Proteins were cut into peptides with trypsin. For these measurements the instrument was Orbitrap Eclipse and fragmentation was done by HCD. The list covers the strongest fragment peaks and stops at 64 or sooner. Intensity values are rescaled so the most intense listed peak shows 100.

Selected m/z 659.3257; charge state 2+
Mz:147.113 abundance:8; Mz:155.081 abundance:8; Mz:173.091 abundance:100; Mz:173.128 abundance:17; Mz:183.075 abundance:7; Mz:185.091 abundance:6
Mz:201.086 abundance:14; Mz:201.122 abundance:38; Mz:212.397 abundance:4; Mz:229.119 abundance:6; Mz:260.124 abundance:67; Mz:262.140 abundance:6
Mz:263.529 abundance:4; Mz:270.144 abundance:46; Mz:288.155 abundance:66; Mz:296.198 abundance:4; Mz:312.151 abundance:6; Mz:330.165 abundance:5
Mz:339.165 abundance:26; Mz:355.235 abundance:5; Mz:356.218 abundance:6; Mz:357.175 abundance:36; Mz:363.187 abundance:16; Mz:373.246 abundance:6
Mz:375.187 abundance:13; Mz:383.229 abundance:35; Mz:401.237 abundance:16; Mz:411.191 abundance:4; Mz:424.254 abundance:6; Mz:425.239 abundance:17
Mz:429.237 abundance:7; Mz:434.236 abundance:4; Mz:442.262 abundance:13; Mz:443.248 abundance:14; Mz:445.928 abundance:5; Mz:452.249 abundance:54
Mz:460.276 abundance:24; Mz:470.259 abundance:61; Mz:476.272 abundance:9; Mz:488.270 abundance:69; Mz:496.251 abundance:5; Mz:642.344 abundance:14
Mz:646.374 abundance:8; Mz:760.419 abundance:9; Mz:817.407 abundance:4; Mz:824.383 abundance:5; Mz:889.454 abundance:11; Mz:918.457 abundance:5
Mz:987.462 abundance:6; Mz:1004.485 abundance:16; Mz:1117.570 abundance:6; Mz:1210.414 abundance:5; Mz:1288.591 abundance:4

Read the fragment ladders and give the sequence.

In neutral form, the 2+ precursor at m/z 659.3257 has a mass of 1316.637 Da.

Starting from water plus a proton (19.018), the y series reads from the C-terminus:
y1 147.113: +128.095 = K
y2 262.140: +115.027 = D
y3 363.187: +101.047 = T
y4 476.272: +113.085 = L/I
y6 646.374: +170.102 = perhaps A + V, or G + L/I (order unknown)
y7 760.419: +114.045 = N
y8 889.454: +129.035 = E
y9 1004.485: +115.031 = D
y10 1117.570: +113.085 = L/I
Subtract the last y ion from the whole peptide (MH+): 200.07 = perhaps A + E (order unknown)

Reading, N- to C-terminus: (200.07 Da)LDEN(170.102 Da)LTDK (unresolved stretches are given as masses). Read L as L or I.

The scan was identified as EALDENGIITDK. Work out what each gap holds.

- EA: calculated 200.080, observed 200.07
- GI: calculated 170.106, observed 170.102
The whole peptide comes to 1316.646 Da, against 1316.637 measured.

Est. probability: 0.99
Assignments: 147.113 y1 | 262.140 y2 | 363.187 y3 | 476.272 y4 | 646.374 y6 | 760.419 y7 | 889.454 y8 | 1004.485 y9 | 1117.570 y10 | 201.086 b2 | 987.462 y9-NH3 | 183.075 b2-H2O | 411.191 b4-H2O | 824.383 b8-H2O | 173.091 a2 | 330.165 internal ITD | 443.248 internal IITD